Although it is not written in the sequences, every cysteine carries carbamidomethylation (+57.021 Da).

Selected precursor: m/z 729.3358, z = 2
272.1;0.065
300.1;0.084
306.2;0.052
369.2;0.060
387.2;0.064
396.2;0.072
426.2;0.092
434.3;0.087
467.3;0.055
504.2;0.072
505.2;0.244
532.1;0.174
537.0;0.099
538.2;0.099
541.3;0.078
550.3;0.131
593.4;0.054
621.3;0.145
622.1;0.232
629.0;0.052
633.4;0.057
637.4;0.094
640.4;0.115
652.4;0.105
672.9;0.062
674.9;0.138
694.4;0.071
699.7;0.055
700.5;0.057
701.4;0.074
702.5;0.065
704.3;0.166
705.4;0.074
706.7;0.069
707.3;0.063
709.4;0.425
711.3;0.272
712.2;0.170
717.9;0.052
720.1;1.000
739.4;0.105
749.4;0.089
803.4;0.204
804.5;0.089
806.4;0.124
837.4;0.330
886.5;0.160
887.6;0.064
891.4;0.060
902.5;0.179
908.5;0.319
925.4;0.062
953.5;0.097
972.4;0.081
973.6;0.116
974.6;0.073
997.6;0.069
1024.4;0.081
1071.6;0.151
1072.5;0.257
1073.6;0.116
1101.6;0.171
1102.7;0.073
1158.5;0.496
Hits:
1) (+26)-ICSYAQGFAQMR (very likely, 90%)
Modified residues: an acetaldehyde adduct on the N-terminus
Share of listed intensity explained: 49%
Cleavages seen: 9 of 11
Organism: Staphylococcus aureus
Precursor neutral mass: 1456.657 Da
What each peak is:
272.1  a2
300.1  b2
306.2  y2
369.2  b3-18
387.2  b3
434.3  y3
505.2  y4
550.3  b4
593.4  a5
621.3  b5
652.4  y5
709.4  y6
720.1  prec-18^2
749.4  b6
806.4  b7
837.4  y7
891.4  y8-17
908.5  y8
925.4  a8
953.5  b8
1024.4  b9
1071.6  y9
1158.5  y10

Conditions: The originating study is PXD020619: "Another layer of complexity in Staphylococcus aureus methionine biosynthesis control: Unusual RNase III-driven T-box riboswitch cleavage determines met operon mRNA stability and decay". Species of origin: Staphylococcus aureus subsp. aureus str. Newman. Proteolytic enzyme: trypsin. The peptide ions were fragmented by CID. Fragment m/z values are accurate only to about 0.5.